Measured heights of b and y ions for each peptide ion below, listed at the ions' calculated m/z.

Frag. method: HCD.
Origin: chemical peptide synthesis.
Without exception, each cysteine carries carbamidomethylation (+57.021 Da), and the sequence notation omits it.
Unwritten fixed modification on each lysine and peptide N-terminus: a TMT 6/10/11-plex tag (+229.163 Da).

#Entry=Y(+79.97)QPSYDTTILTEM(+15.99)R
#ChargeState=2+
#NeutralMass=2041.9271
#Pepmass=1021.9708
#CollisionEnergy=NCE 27
175.119 : 32.0 "y1";
322.154 : 40.0 "y2";
451.197 : 10.0 "y3";
473.200 : 46.0 "b1";
552.245 : 23.0 "y4";
601.258 : 76.0 "b2";
665.329 : 34.0 "y5";
778.413 : 9.0 "y6";
785.343 : 8.0 "b4";
879.460 : 8.0 "y7";
948.407 : 16.0 "b5";
980.508 : 80.0 "y8";
1063.433 : 100.0 "b6";
1095.535 : 9.0 "y9";
1442.683 : 37.0 "y12";
1491.697 : 23.0 "b10";
1721.787 : 13.0 "b12";
1868.823 : 7.0 "b13"

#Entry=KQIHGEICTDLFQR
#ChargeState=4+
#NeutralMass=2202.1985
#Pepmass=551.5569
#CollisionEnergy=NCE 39
175.119 : 17.0 "y1";
294.218 : 2.0 "b1^2";
303.178 : 11.0 "y2";
322.548 : 32.0 "b4^3";
341.555 : 35.0 "b5^3";
358.247 : 22.0 "b2^2";
384.569 : 77.0 "b6^3";
414.789 : 45.0 "b3^2";
422.264 : 10.0 "b7^3";
450.246 : 28.0 "y3";
475.608 : 2.0 "b8^3";
483.318 : 36.0 "b4^2";
511.829 : 27.0 "b5^2";
547.633 : 2.0 "b10^3";
563.330 : 37.0 "y4";
576.351 : 100.0 "b6^2";
587.428 : 2.0 "b1";
632.893 : 15.0 "b7^2";
678.357 : 18.0 "y5";
712.908 : 2.0 "b8^2";
715.487 : 2.0 "b2";
779.405 : 18.0 "y6";
820.945 : 5.0 "b10^2";
828.571 : 2.0 "b3";
939.435 : 12.0 "y7";
1052.519 : 2.0 "y8"

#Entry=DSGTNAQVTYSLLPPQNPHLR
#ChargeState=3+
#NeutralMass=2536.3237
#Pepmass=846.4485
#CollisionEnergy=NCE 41
175.119 : 29.0 "y1";
288.203 : 9.0 "y2";
345.197 : 22.0 "b1";
431.238 : 10.0 "y7^2";
432.229 : 6.0 "b2";
479.764 : 15.0 "y8^2";
489.251 : 19.0 "b3";
522.315 : 29.0 "y4";
590.298 : 33.0 "b4";
636.358 : 6.0 "y5";
704.341 : 78.0 "b5";
764.416 : 8.0 "y6";
775.378 : 51.0 "b6";
861.469 : 22.0 "y7";
903.437 : 69.0 "b7";
958.522 : 100.0 "y8";
1002.505 : 20.0 "b8";
1071.606 : 15.0 "y9";
1184.690 : 6.0 "y10"

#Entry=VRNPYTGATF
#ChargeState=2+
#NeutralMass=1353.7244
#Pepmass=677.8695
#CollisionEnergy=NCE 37
166.086 : 43.0 "y1";
267.134 : 50.0 "y2";
329.239 : 9.0 "b1";
430.253 : 24.0 "b5^2";
480.777 : 25.0 "b6^2";
485.340 : 16.0 "b2";
496.240 : 2.0 "y5";
509.288 : 100.0 "b7^2";
544.806 : 79.0 "b8^2";
595.330 : 38.0 "b9^2";
599.383 : 21.0 "b3";
696.435 : 3.0 "b4";
756.356 : 6.0 "y7";
859.499 : 11.0 "b5";
960.546 : 7.0 "b6";
1017.568 : 28.0 "b7";
1026.500 : 8.0 "y9";
1088.605 : 22.0 "b8";
1189.653 : 3.0 "b9"

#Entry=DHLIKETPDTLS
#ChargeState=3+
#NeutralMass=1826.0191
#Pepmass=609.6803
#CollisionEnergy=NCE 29
106.050 : 6.0 "y1";
110.071 : 1.0 "imm(H)";
219.134 : 14.0 "y2";
241.632 : 4.0 "b2^2";
298.174 : 13.0 "b3^2";
320.182 : 1.0 "y3";
345.197 : 10.0 "b1";
354.716 : 6.0 "b4^2";
482.256 : 17.0 "b2";
532.261 : 11.0 "y5";
533.345 : 29.0 "b5^2";
595.340 : 14.0 "b3";
597.866 : 43.0 "b6^2";
633.309 : 1.0 "y6";
648.390 : 100.0 "b7^2";
708.424 : 2.0 "b4";
754.430 : 42.0 "b9^2";
804.953 : 41.0 "b10^2";
861.496 : 3.0 "b11^2";
1119.609 : 1.0 "y8"

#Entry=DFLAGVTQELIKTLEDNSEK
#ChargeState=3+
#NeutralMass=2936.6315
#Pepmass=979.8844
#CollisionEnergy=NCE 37
345.197 : 83.3 "b1";
376.276 : 100.0 "y1";
492.266 : 53.3 "b2";
505.318 : 16.7 "y2";
592.350 : 11.7 "y3";
605.350 : 56.7 "b3";
676.387 : 48.3 "b4";
706.393 : 56.7 "y4";
733.408 : 53.3 "b5";
761.430 : 21.7 "y9^2";
817.972 : 11.7 "y10^2";
821.420 : 21.7 "y5";
832.477 : 41.7 "b6";
874.514 : 11.7 "y11^2";
887.529 : 23.3 "b12^2";
933.524 : 16.7 "b7";
938.053 : 13.3 "b13^2";
950.463 : 20.0 "y6";
1053.588 : 8.3 "y14^2";
1061.583 : 11.7 "b8";
1063.547 : 11.7 "y7";
1116.630 : 15.0 "b16^2";
1131.633 : 20.0 "y16^2";
1164.595 : 28.3 "y8";
1167.152 : 11.7 "y17^2";
1190.625 : 10.0 "b9";
1303.710 : 10.0 "b10"